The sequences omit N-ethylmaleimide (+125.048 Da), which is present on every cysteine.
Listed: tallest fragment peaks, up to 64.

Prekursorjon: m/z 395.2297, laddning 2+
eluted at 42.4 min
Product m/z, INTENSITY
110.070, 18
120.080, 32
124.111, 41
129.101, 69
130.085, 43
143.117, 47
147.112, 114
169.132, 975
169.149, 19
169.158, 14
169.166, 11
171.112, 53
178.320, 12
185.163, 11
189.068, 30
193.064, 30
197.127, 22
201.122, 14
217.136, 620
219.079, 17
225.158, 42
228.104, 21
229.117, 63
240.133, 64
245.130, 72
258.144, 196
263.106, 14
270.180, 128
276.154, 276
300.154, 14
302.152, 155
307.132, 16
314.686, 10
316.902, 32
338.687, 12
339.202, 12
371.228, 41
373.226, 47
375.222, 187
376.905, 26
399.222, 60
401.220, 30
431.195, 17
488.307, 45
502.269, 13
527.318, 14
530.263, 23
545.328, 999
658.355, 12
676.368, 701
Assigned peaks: {"y1": 147.112, "y2": 276.154, "y3": 375.222, "y4": 488.307, "y5": 545.328, "y6": 676.368, "y6++": 338.687, "b2": 245.130, "b3": 302.152, "y1-H2O": 129.101, "y1-NH3": 130.085, "y2-H2O": 258.144, "y5-H2O": 527.318, "y6-H2O": 658.355, "a2": 217.136, "int(GL-CO)": 143.117, "int(GL)": 171.112, "int(MG)": 189.068, "int(VE-CO)": 201.122, "int(VE)": 229.117, "int(GLV)": 270.180, "int(GLVE)": 399.222, "int(MGLV)": 401.220}
Likeliest peptide: LMGLVEK 99%
Precursor mass error: -2.2 ppm
Explained intensity: 71%
Cleavages seen: 6 of 6
Order not shown by the fragments: none

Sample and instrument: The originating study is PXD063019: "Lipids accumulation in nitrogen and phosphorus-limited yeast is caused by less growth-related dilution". Species listed for the study: Yarrowia lipolytica and Rhodotorula toruloides. Experimental condition: strain: IFO0880; material: cells; method: label-free data-dependent acquisition, Orbitrap Fusion Lumos. Proteins were proteolysed with trypsin. Precursors were fragmented using HCD.